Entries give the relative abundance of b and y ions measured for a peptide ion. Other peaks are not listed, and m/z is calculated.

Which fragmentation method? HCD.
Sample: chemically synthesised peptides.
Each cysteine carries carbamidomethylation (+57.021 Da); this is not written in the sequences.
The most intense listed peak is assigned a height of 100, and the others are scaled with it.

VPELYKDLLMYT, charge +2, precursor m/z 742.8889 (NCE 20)
120.07 / 4% (y1)
197.13 / 9% (b2)
283.13 / 89% (y2)
326.17 / 10% (b3)
414.17 / 17% (y3)
439.26 / 12% (b4)
479.77 / 1% (b8^2+)
527.25 / 4% (y4)
536.31 / 5% (b9^2+)
601.83 / 32% (b10^2+)
602.32 / 31% (b5)
640.34 / 1% (y5)
644.83 / 1% (y10^2+)
683.36 / 100% (b11^2+)
693.35 / 55% (y11^2+)
730.41 / 4% (b6)
755.36 / 1% (y6)
845.44 / 2% (b7)
883.46 / 4% (y7)
958.52 / 6% (b8)
1046.52 / 8% (y8)
1071.61 / 23% (b9)
1159.61 / 5% (y9)
1202.65 / 48% (b10)
1288.65 / 6% (y10)
1365.71 / 3% (b11)
1385.70 / 1% (y11)

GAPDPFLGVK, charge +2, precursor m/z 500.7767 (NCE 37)
129.07 / 7% (b2)
147.11 / 11% (y1)
226.12 / 1% (b3)
246.18 / 3% (y2)
303.20 / 18% (y3)
330.71 / 16% (y6^2+)
416.29 / 19% (y4)
436.75 / 6% (y8^2+)
563.36 / 11% (y5)
660.41 / 100% (y6)
775.43 / 19% (y7)
872.49 / 4% (y8)

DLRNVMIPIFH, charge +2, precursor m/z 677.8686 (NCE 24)
156.08 / 100% (y1)
229.12 / 9% (b2)
303.15 / 30% (y2)
470.26 / 10% (b8^2+)
513.28 / 41% (y4)
600.33 / 6% (b10^2+)
620.36 / 40% (y10^2+)
842.46 / 45% (b7)
856.47 / 8% (y7)
1052.59 / 28% (b9)
1199.66 / 33% (b10)

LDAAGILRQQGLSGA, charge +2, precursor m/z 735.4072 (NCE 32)
147.08 / 26% (y2)
229.12 / 100% (b2)
234.11 / 66% (y3)
300.16 / 94% (b3)
347.19 / 5% (y4)
371.19 / 15% (b4)
404.21 / 8% (y5)
428.21 / 41% (b5)
532.27 / 5% (y6)
533.80 / 5% (b10^2+)
541.30 / 18% (b6)
562.31 / 21% (b11^2+)
654.38 / 6% (b7)
660.33 / 4% (y7)
810.48 / 25% (b8)
816.43 / 51% (y8)
929.52 / 98% (y9)
938.54 / 17% (b9)
1042.60 / 23% (y10)
1066.60 / 35% (b10)
1099.62 / 97% (y11)
1123.62 / 44% (b11)
1170.66 / 38% (y12)
1236.71 / 40% (b12)
1241.70 / 20% (y13)
1356.72 / 9% (y14)

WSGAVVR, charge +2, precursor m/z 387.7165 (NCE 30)
175.12 / 21% (y1)
274.12 / 2% (b2)
274.19 / 12% (y2)
373.26 / 13% (y3)
444.29 / 16% (y4)
501.31 / 57% (y5)
588.35 / 100% (y6)